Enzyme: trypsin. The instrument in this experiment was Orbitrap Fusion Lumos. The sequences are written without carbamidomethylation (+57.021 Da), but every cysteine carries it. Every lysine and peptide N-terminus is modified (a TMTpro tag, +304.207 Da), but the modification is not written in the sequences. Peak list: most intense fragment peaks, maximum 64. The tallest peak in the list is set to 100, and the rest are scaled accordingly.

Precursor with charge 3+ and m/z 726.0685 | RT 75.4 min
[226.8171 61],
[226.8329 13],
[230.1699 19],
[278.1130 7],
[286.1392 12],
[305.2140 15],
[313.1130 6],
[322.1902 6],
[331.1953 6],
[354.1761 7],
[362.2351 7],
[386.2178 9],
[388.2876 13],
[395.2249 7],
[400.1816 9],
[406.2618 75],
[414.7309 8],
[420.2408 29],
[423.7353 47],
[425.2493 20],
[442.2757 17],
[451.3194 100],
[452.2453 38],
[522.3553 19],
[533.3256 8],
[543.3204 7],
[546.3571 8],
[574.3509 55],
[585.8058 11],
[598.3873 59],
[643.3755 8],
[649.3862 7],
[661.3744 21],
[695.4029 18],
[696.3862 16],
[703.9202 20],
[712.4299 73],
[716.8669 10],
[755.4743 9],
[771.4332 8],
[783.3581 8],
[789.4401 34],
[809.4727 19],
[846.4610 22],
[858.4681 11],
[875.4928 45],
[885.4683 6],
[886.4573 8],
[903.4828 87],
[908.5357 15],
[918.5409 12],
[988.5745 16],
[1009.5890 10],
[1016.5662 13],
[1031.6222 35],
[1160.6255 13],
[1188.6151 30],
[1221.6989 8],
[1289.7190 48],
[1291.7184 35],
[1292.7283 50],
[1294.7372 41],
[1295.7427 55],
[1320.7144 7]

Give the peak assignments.
451.3194 (y(1) +K), 598.3873 (y(2) +F), 712.4299 (y(3) +N), 875.4928 (y(4) +Y), 988.5745 (y(5) +L), 1160.6255 (y(7) +GD), 406.2618 (b(1) +T), 574.3509 (b(3) +PA), 789.4401 (b(5) +SQ), 846.4610 (b(6) +G), 903.4828 (b(7) +G), 1016.5662 (b(8) +I), 1188.6151 (b(10) +GD), 695.4029 (y(3)-NH3), 858.4681 (y(4)-NH3), 643.3755 (b(4)-H2O), 771.4332 (b(5)-H2O), 885.4683 (b(7)-H2O), 886.4573 (b(7)-NH3), 546.3571 (a(3)), 278.1130 (int YN), 286.1392 (int IGD), 305.2140 (whole tag)

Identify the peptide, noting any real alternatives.
TPASQGGIGDLYNFK
Estimated confidence: near certain

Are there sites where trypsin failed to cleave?
No missed cleavages.